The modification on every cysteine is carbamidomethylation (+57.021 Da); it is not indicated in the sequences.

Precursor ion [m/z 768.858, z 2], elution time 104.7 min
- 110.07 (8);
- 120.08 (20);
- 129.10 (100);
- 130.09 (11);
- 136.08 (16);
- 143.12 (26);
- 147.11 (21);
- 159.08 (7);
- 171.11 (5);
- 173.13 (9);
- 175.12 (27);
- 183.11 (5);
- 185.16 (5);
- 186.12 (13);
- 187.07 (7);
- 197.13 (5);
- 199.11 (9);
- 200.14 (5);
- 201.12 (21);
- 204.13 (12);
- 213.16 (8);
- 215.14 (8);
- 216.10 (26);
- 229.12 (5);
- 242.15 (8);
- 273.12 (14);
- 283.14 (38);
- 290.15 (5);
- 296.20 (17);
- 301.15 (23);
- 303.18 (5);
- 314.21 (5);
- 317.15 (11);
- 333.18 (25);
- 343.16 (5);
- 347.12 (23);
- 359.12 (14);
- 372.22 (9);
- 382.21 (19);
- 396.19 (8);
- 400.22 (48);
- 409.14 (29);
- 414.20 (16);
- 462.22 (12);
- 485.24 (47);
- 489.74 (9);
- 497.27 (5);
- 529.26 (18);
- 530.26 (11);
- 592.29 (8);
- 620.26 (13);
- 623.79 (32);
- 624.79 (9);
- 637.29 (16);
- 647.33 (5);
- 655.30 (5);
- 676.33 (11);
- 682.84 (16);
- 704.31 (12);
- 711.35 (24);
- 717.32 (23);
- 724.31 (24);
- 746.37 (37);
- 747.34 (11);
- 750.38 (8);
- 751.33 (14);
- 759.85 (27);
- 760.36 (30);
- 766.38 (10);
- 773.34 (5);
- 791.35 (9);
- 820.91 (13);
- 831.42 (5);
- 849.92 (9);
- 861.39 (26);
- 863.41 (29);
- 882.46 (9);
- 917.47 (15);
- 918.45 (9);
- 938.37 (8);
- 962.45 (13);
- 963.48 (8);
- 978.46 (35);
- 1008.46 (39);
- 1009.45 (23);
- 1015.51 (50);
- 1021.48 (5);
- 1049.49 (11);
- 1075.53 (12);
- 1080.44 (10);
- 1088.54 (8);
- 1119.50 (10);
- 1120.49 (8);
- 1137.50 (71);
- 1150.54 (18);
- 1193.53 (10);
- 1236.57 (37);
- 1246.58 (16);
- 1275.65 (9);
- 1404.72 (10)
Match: N(deam)GKVEFDGNLEGEK, 0.90
Molecular formula: C65H101N17O26
Annotation: y1-H2O = 129.10, y10 = 1137.50, b4 = 400.22, y9 = 1008.46, b3-H2O = 283.14, y11 = 1236.57, y7 = 746.37, prec-NH3 2+ = 760.36, prec-H2O 2+ = 759.85, y8 = 861.39, y3 = 333.18, y13 2+ = 711.35, b3 = 301.15, y1 = 147.11, Imm-F = 120.08, b4-H2O = 382.21, b5 = 529.26, y12 2+ = 682.84, int GNLE = 414.20, y4 = 462.22, b6 = 676.33, y1-NH3 = 130.09, y10-H2O = 1119.50, a4 = 372.22, b7 = 791.35, y10-NH3 = 1120.49, b7 2+ = 396.19

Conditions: Experimental condition: organism: Synechococcus; treatment: cyanophage infection. Enzymatic digestion was performed using trypsin. Mass spectrometer Q Exactive, fragmentation HCD.